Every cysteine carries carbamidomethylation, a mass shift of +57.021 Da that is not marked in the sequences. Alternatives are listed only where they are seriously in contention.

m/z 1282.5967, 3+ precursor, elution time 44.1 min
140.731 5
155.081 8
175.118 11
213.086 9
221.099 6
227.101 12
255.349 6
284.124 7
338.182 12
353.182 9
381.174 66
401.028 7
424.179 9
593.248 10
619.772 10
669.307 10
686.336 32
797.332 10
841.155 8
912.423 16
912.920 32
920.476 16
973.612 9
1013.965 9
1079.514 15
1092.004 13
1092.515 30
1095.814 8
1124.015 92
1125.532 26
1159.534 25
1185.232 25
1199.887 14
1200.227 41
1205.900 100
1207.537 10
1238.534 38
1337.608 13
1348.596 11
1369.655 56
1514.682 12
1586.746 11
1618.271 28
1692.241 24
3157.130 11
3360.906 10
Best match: ETPGPEPLTLDSYQAPGPGDGGTASLVGSNM(ox)FPNHYR, 0.90
Chemical formula: C167H249N45O58S
Monoisotopic mass: 3844.7639 Da
Matched intensity: 56%
Backbone bonds with an ion: 11 of 36
Species: Homo sapiens
Neutral mass: 3844.768 Da
Residues the ladder does not order: E1-T2, P3-E6, P7-D11, S12-Q14, P16-D20, G21-L26, G28-F32, P33-H35
Peak assignments: y1 (175.118), y2 (338.182), y5 (686.336), y10 (1238.534), y10 2+ (619.772), y11 (1337.608), y11 2+ (669.307), y17 2+ (912.423), y22 2+ (1124.015), y23 2+ (1159.534), y26 2+ (1348.596), y31 2+ (1618.271), y35 3+ (1205.900), b2-H2O (213.086), internal-GPE (284.124), internal-TPGP (353.182), internal-PGPE (381.174), internal-PGPGD (424.179), y17 2+ M+1 (912.920)

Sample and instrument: The material is from Homo sapiens. These are HCD spectra.